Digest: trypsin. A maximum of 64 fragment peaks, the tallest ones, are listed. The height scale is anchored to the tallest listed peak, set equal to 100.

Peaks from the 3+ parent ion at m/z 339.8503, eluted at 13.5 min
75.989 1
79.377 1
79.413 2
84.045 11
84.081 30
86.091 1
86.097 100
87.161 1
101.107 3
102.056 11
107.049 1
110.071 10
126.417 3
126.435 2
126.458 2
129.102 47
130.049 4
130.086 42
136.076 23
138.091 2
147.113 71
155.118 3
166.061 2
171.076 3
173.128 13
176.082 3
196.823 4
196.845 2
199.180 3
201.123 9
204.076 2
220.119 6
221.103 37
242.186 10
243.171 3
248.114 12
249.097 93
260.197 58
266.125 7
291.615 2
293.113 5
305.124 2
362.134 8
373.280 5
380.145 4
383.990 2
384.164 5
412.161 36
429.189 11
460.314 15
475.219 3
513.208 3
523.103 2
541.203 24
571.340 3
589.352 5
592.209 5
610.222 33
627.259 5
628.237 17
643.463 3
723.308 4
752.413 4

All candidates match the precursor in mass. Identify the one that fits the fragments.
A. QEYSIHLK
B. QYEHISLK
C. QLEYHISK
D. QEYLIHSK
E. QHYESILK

E fits best. Match counts for b and y ions: 2 for A, 3 for B, 1 for C, 1 for D and 8 for E.

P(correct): 99%
Fragment assignments: 84.045: imm. E-H2O, 84.081: imm. K-NH3, 86.097: imm. L/I, 101.107: imm. K, 102.056: imm. E, 110.071: imm. H, 129.102: y1-H2O, 130.086: y1-NH3, 136.076: imm. Y, 147.113: y1, 173.128: int SI-CO, 201.123: int SI, 242.186: y2-H2O, 243.171: y2-NH3, 248.114: b2-H2O, 249.097: b2-NH3, 260.197: y2, 266.125: b2, 293.113: int YE, 362.134: int YES-H2O, 373.280: y3, 380.145: int YES, 412.161: b3-NH3, 429.189: b3, 460.314: y4, 541.203: b4-NH3, 571.340: y5-H2O, 589.352: y5, 627.259: b5-H2O, 628.237: b5-NH3, 752.413: y6